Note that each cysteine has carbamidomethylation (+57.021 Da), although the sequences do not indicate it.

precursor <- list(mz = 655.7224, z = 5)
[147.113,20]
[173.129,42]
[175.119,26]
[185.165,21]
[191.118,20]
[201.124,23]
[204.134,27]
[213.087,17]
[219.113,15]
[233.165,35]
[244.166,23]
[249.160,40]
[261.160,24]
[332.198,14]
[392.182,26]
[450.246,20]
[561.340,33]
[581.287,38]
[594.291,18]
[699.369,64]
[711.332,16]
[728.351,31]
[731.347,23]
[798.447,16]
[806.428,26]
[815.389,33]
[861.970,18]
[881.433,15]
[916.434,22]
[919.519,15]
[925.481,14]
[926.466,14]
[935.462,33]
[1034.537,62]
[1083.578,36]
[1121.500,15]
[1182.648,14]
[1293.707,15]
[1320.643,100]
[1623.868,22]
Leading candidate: AFLM[Oxidation]EQDPDNDFLVTSHIHLHVPEGATPK
Assignment confidence: 90%
Modifications: oxidation on M4
Elemental formula: C146H220N38O46S
Precursor error: -0.3 ppm
Intensity explained: 18%
Bond coverage: 7 of 28
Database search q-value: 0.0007
Protein match: Lon protease homolog, mitochondrial (Lonp1, A0A9J7G0I4)
Species: Cricetulus griseus
Matched peaks: 147.113 (y1), 244.166 (y2), 699.369 (y7), 1623.868 (y15), 861.970 (y16^2), 219.113 (b2), 332.198 (b3), 191.118 (a2)

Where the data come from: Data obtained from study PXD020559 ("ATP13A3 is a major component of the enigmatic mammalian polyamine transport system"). Material from Cricetulus griseus was analysed. The protein sample was treated with trypsin for digestion. Note that the instrument was Q Exactive HF. Multiply charged fragments may be listed at their singly charged m/z, since the data were charge-deconvoluted.